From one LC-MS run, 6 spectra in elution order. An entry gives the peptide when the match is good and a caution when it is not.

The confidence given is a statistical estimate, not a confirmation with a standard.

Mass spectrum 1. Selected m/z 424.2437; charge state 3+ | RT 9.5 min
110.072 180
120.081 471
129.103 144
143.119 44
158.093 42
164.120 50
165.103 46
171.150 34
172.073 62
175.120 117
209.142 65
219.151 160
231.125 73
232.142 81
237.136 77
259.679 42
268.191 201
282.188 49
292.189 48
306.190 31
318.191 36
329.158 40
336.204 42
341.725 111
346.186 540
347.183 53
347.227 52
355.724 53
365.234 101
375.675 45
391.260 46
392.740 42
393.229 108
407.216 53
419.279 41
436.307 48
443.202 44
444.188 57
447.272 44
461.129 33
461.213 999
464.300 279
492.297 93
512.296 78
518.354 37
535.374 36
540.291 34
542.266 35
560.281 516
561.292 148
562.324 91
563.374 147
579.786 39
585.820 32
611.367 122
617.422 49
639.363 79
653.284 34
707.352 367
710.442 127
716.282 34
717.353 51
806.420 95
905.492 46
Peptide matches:
* VKHVVFVDNGR isolated at M+1 [0.99]
Bond coverage: 9 of 10
Precursor neutral mass: 1269.709 Da (M+1 peak)
Order taken from the database: K2-H3
Marked peaks:
- imm. H, 110.072
- imm. F, 120.081
- y1-NH3, 158.093
- NG internal, 172.073
- y1, 175.120
- HV-CO internal, 209.142
- y2, 232.142
- HV internal, 237.136
- b5++, 282.188
- y3-NH3, 329.158
- HVV internal, 336.204
- y3, 346.186
- b6++, 355.724
- b3, 365.234
- a4, 436.307
- y4-H2O, 443.202
- y4-NH3, 444.188
- b4-NH3, 447.272
- y4, 461.213
- b4, 464.300
- a5, 535.374
- y5-H2O, 542.266
- y5, 560.281
- b5, 563.374
- y10++, 585.820
- y6, 707.352
- b6, 710.442
- y7, 806.420
- y8, 905.492

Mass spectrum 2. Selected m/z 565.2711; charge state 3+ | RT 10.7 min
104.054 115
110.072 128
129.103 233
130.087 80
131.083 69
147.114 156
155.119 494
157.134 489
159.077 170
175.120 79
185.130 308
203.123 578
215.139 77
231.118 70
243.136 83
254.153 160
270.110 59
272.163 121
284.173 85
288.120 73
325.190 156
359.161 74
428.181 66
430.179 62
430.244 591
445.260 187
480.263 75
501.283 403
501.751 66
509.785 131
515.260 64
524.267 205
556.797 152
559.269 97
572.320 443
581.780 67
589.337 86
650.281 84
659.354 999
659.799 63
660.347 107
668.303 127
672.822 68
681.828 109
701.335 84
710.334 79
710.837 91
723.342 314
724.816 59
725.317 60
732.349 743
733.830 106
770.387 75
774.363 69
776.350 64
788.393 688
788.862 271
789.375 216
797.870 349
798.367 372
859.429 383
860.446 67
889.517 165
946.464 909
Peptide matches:
* VMTAEDKAQVIGEHK + a calcium ion in place of two protons (+37.947 Da) (site open) [0.90]
Precursor neutral mass: 1692.791 Da
Marked peaks:
- imm. M, 104.054
- imm. H, 110.072
- y1-H2O, 129.103
- y1-NH3, 130.087
- y1, 147.114
- a2, 203.123
- b2, 231.118
- y2, 284.173
- y9-H2O++, 515.260
- y9++, 524.267
- p-H2O+++, 559.269
- y10++, 581.780
- y12-H2O++, 672.822
- y12++, 681.828
- y13-H2O++, 723.342
- y13++, 732.349
- y14-H2O++, 788.862
- y14++, 797.870
- y14++ isotope, 798.367

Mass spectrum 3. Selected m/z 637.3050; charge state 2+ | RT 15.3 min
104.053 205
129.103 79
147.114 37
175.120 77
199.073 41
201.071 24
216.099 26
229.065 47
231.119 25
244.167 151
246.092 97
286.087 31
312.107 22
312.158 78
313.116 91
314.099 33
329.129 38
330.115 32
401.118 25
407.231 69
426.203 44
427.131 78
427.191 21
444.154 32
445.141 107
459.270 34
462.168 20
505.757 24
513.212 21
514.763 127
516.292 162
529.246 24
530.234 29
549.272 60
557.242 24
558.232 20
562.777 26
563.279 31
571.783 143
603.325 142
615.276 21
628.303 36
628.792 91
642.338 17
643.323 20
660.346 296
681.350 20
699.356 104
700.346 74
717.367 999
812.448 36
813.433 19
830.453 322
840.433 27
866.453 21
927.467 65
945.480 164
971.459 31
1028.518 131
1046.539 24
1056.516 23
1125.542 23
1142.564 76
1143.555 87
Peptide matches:
* MNT[Dehydrated]DLGGSGGNLR [0.60]
* MNTD[Dehydrated]LGGSGGNLR [0.25]
Same sequence; the site is what is uncertain.
Precursor neutral mass: 1272.595 Da
Marked peaks, assuming the first:
- imm. M, 104.053
- y1, 175.120
- T[Dehydrated]D internal, 199.073
- b2-NH3, 229.065
- b2, 246.092
- b3-NH3, 312.107
- T[Dehydrated]DL internal, 312.158
- NT[Dehydrated]D internal, 313.116
- b3, 329.129
- NT[Dehydrated]DL internal, 426.203
- b4-NH3, 427.131
- b4, 444.154
- y4, 459.270
- y11-H2O++, 505.757
- y11++, 514.763
- y5, 516.292
- a5, 529.246
- b5, 557.242
- y12-H2O++, 562.777
- y12-H2O++ isotope, 563.279
- y12++, 571.783
- y6, 603.325
- p-H2O++, 628.303
- p-NH3++, 628.792
- y7-H2O, 642.338
- y7-NH3, 643.323
- y7, 660.346
- y8-H2O, 699.356
- y8-NH3, 700.346
- y8, 717.367
- y9-H2O, 812.448
- y9-NH3, 813.433
- y9, 830.453
- y10-H2O, 927.467
- y10, 945.480
- y11, 1028.518
- y12-NH3, 1125.542
- y12, 1142.564

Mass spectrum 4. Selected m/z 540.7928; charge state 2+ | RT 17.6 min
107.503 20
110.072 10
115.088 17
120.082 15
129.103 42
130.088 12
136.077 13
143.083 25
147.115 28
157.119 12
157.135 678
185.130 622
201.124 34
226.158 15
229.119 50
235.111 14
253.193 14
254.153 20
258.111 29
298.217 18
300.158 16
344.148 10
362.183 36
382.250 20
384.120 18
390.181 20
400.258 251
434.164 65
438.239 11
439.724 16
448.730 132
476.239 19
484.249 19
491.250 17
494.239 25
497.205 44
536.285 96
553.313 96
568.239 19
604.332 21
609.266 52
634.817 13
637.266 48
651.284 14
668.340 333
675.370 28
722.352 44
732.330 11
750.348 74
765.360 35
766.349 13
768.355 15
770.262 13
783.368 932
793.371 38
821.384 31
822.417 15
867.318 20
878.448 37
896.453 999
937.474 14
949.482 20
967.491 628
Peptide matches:
* IALDDH[Oxidation]PGVK [0.75]
Precursor neutral mass: 1079.571 Da
Marked peaks:
- imm. H, 110.072
- y1-H2O, 129.103
- y1-NH3, 130.088
- y1, 147.115
- a2, 157.135
- b2, 185.130
- LD-CO internal, 201.124
- LD internal, 229.119
- PGV internal, 254.153
- b3, 298.217
- ALD internal, 300.158
- LDD internal, 344.148
- y4-H2O, 382.250
- DDH[Oxidation] internal, 384.120
- y4, 400.258
- y8-H2O++, 439.724
- y8++, 448.730
- y9++, 484.249
- LDDH[Oxidation] internal, 497.205
- y5-NH3, 536.285
- y5, 553.313
- y6, 668.340
- y7-H2O, 765.360
- y7-NH3, 766.349
- y7, 783.368
- y8-H2O, 878.448
- y8, 896.453
- y9-H2O, 949.482
- y9, 967.491

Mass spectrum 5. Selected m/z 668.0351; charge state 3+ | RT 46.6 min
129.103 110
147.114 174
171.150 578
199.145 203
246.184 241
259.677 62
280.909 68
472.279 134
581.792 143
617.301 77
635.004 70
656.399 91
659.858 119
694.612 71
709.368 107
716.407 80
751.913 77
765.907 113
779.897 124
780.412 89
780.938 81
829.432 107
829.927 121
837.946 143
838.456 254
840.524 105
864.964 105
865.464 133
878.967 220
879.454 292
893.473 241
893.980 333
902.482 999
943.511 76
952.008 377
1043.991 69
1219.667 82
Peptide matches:
* VVEDQLVLLDAIALPEVK + a calcium ion in place of two protons (+37.947 Da) (site open) [0.90]
Precursor neutral mass: 2001.083 Da
Marked peaks:
- y1-H2O, 129.103
- y1, 147.114
- a2, 171.150
- b2, 199.145
- y2, 246.184
- y4, 472.279
- y6, 656.399
- y12++, 659.858
- y13++, 716.407
- y15-NH3++, 829.432
- y15-NH3++ isotope, 829.927
- y15++, 837.946
- y8, 840.524
- y16-H2O++, 893.473
- y16-H2O++ isotope, 893.980
- y16++, 902.482
- y17-NH3++, 943.511
- y17++, 952.008
- y11, 1219.667

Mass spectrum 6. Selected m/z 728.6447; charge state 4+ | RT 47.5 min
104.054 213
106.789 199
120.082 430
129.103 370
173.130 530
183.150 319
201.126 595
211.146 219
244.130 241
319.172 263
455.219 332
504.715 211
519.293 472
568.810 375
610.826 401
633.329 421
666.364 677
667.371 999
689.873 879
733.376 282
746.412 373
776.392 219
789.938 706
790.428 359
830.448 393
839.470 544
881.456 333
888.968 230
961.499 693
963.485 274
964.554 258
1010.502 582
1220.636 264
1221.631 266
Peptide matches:
* SLVDFMTSGPVVVSILEGDDAIAKYRK isolated at M+1 [0.90]
Bond coverage: 8 of 26
Precursor neutral mass: 2910.550 Da (M+1 peak)
Order taken from the database: S1-L2, V3-V12, G18-D19, D20-K27
Marked peaks:
- imm. M, 104.054
- imm. F, 120.082
- y1-H2O, 129.103
- a2, 173.130
- b2, 201.126
- y10++, 568.810
- y11++, 633.329
- y12++, 689.873
- y13++, 746.412
- y14++, 789.938
- y15-H2O++, 830.448
- y15++, 839.470
- y8, 964.554

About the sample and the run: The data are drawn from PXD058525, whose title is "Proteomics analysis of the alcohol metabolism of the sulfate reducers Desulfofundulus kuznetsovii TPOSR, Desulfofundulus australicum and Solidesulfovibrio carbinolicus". Recorded for this sample: material: cells; genotype: wild type; treatment: electron donor: ethanol; dose: 20 mM; medium: sulfate basal medium with cobalt and vitamin B12; time: mid-exponential phase. Peptides were produced with trypsin as the protease. MS/MS on Orbitrap Exploris 480, fragmentation by HCD.